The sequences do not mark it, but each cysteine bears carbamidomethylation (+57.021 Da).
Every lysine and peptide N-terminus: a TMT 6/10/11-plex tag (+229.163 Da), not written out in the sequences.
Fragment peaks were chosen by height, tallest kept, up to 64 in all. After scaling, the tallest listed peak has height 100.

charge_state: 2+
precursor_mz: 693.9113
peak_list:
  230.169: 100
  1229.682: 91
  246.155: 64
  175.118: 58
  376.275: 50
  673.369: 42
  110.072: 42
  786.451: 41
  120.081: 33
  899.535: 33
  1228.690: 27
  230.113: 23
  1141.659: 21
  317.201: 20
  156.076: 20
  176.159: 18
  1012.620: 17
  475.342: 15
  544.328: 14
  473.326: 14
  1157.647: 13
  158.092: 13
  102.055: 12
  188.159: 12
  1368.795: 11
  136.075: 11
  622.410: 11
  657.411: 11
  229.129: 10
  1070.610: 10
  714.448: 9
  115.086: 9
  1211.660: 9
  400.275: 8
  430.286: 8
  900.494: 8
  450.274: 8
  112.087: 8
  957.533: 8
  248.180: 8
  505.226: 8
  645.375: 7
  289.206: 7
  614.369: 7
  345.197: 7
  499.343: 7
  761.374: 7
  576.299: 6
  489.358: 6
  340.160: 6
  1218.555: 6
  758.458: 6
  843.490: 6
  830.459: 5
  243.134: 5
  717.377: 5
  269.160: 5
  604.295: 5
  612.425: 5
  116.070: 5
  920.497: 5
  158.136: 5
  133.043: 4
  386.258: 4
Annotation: y(1) +R 175.118; y(2) +A 246.155; y(6) 714.448; y(7) +E 843.490; y(8) +N 957.533; y(9) +L 1070.610; b(1) +S 317.201; b(2) +L 430.286; b(3) +N 544.328; b(4) +E 673.369; b(5) +I 786.451; b(6) +L 899.535; b(7) +L 1012.620; b(8) +E 1141.659; y(1)-NH3 158.092; y(2)-NH3 229.129; a(1) 289.206; a(4) 645.375; a(5) 758.458; E immonium 102.055; R-NH3 immonium 112.087; whole tag 230.169
Putative peptide: SLNEILLEAR
P(correct): 99%
Elemental formula: C58[13C]4H108N15[15N]O19
Monoisotopic mass: 1385.8081 Da
Intensity explained: 48%
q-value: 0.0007
Protein's organism: Nematostella vectensis
Observed mass: 1385.808 Da
Order not shown by the fragments: none

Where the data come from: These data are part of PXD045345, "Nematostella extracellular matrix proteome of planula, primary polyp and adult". The sample was obtained from Nematostella vectensis. Sample conditions: material: decellularized mesoglea (extracellular matrix). The peptides come from proteins digested with trypsin. Instrument used: Q Exactive.